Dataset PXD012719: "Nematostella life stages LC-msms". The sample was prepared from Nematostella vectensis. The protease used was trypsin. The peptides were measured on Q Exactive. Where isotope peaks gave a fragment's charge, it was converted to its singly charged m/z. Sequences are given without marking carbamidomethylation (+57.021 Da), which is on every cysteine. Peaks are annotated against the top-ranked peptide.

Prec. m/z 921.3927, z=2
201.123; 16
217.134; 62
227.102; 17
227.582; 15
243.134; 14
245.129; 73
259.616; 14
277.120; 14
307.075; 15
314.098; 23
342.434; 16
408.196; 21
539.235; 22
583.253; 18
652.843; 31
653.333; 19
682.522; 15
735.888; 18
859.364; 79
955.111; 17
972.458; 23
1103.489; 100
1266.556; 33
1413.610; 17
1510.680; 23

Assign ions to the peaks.
y(4) 583.253 | y(6) 859.364 | y(7) 972.458 | y(8) 1103.489 | y(9) 1266.556 | y(10) 1413.610 | y(11) 1510.680 | b(3)-H2O 314.098 | int PF-CO 217.134 | int EP 227.102 | int PF 245.129 | int FE 277.120 | int YMI 408.196 | int PFYM 539.235

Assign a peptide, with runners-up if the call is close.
{"DSEPFYMIFECFEK": "99%"}

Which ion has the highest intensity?
At m/z 1103.489: y(8), corresponding to the last 8 residues (MIFECFEK), charge 1+.

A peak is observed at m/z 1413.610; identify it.
m/z 1413.610, ion y(10), the last 10 residues (FYMIFECFEK), charge 1+.

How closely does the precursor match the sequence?
Against the calculated m/z of 921.3917, the error is +1.1 ppm.

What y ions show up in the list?
y4, y6, y7, y8, y9, y10 and y11.